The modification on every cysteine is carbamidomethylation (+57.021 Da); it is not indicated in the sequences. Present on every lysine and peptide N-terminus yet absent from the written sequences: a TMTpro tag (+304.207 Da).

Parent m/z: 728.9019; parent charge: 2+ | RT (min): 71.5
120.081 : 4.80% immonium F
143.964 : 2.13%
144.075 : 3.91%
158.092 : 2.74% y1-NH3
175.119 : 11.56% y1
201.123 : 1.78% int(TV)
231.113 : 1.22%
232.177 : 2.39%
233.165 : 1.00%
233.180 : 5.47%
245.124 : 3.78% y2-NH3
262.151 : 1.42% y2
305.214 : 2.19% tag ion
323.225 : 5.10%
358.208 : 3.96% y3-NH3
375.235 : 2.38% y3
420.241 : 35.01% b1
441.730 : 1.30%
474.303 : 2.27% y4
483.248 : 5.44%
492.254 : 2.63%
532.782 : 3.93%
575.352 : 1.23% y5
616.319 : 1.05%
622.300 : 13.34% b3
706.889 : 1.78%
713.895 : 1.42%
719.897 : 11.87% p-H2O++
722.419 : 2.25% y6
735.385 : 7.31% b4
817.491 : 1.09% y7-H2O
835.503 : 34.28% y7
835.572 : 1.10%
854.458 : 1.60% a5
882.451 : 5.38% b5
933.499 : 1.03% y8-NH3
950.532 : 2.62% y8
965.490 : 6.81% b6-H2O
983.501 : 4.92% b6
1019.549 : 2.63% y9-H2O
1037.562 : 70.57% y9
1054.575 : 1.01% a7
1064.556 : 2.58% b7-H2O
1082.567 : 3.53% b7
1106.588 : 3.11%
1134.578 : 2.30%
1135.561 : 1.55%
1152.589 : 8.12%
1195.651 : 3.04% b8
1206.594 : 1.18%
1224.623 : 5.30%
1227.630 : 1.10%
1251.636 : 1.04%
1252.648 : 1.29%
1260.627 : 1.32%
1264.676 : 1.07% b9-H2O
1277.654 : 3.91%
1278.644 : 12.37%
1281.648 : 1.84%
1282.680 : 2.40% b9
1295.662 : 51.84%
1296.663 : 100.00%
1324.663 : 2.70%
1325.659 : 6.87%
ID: N[+0.9840]SDLFTVLSR - near certain, 99%
Modifications: deamidation on N1
Formula: C58[13C]7H106N14[15N]2O21
Calculated monoisotopic mass: 1455.7894 Da
Bond coverage: 9 of 9
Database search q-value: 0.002
Protein: Protein furry homolog (Fry, E9Q8I9)
Organism: Mus musculus

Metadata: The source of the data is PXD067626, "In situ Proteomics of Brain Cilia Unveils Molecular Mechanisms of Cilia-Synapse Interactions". The sample was prepared from Mus musculus. The sample: extract: streptavidin-enriched biotinylated proteins; fraction: fraction 6. Peptides were generated by digestion with trypsin. Precursors were fragmented using HCD.